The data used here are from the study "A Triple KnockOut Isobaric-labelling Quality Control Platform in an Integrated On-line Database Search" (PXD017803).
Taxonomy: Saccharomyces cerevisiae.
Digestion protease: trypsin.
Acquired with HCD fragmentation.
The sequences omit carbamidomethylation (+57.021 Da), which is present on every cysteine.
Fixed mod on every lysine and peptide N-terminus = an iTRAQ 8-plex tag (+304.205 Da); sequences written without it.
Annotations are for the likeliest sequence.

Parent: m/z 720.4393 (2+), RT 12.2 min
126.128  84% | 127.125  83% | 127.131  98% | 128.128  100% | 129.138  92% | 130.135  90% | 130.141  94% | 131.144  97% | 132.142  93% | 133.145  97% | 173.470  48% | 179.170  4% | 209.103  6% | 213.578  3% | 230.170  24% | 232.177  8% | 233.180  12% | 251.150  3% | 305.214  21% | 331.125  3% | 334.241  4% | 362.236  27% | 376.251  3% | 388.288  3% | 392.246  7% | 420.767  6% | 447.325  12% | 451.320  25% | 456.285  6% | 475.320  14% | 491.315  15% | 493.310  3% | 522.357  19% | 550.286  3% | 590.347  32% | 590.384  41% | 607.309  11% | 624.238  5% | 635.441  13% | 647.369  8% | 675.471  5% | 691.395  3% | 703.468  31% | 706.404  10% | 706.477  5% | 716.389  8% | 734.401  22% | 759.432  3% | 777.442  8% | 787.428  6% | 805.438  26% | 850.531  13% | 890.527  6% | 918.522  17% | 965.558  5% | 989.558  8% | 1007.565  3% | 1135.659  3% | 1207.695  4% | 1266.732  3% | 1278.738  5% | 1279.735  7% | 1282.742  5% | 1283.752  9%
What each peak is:
ion	m/z
whole tag	305.21
a1	334.24
b1	362.24
a2	447.33
y1	451.32
b2	475.32
y2	522.36
b3	590.35
y3	635.44
b4	647.37
a5	706.40
y4	706.48
b5-H2O	716.39
b5	734.40
a6	777.44
b6-H2O	787.43
b6	805.44
y6	850.53
a7	890.53
b7	918.52
y7	965.56
b8	989.56
Peptide matches:
1. GIDGSALAK (confidence 0.99)
Monoisotopic mass: 1438.8605 Da; Mass error: +2.5 ppm; Share of listed intensity explained: 20%; Bond coverage: 8 of 8; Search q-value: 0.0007; Protein's organism: Saccharomyces cerevisiae; Observed mass: 1438.864 Da; Order not shown by the fragments: none